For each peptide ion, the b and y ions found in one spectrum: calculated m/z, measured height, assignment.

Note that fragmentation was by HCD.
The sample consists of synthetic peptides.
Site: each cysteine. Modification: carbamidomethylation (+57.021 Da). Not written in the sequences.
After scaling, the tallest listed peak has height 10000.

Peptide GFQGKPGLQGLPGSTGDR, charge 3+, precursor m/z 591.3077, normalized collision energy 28
• 175.119,508 y1
• 205.097,703 b2
• 333.156,352 b3
• 345.164,4307 y7²⁺
• 347.167,117 y3
• 390.177,207 b4
• 401.706,78 y8²⁺
• 448.215,148 y4
• 457.248,103 b9²⁺
• 485.759,554 b10²⁺
• 518.272,216 b5
• 535.247,403 y5
• 542.301,191 b11²⁺
• 579.299,32 y12²⁺
• 590.827,539 b12²⁺
• 592.269,1071 y6
• 627.826,1089 y13²⁺
• 689.321,10000 y7
• 691.873,190 y14²⁺
• 720.384,1831 y15²⁺
• 784.413,889 y16²⁺
• 785.430,274 b8
• 802.405,135 y8
• 859.427,787 y9
• 913.489,121 b9
• 970.510,1945 b10
• 987.485,128 y10
• 1083.595,845 b11
• 1254.644,303 y13

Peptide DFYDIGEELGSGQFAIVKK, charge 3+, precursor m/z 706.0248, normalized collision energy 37
• 147.113,4478 y1
• 263.103,9668 b2
• 275.208,6587 y2
• 374.276,4038 y3
• 426.166,1938 b3
• 487.360,2462 y4
• 541.193,3298 b4
• 558.397,3435 y5
• 574.345,1368 y11²⁺
• 705.466,1426 y6
• 788.441,1345 y15²⁺
• 890.546,2305 y8
• 977.578,3093 y9
• 1034.599,10000 y10
• 1147.683,3433 y11
• 1276.726,1801 y12
• 1462.790,2590 y14

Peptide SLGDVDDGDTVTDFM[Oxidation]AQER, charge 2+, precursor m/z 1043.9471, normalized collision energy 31
• 175.119,2302 y1
• 201.123,5205 b2
• 258.145,1429 b3
• 304.162,1700 y2
• 373.172,6533 b4
• 432.220,1891 y3
• 472.240,1792 b5
• 503.257,3616 y4
• 587.267,835 b6
• 650.293,2144 y5
• 702.294,748 b7
• 759.316,402 b8
• 797.361,4131 y6
• 874.342,802 b9
• 912.388,3313 y7
• 975.390,481 b10
• 1013.436,10000 y8
• 1074.459,282 b11
• 1112.504,3425 y9
• 1213.552,3574 y10
• 1328.579,1229 y11
• 1385.600,3250 y12
• 1500.627,1910 y13
• 1615.654,3396 y14
• 1714.722,233 y15
• 1886.771,220 y17

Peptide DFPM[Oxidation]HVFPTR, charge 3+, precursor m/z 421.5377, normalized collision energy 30
• 175.119,3342 y1
• 187.113,874 y3²⁺
• 260.648,233 y4²⁺
• 263.103,1437 b2
• 276.167,346 y2
• 373.219,8359 y3
• 378.711,7051 y6²⁺
• 452.229,2676 y7²⁺
• 500.755,8970 y8²⁺
• 520.288,9419 y4
• 619.356,7114 y5
• 756.415,10000 y6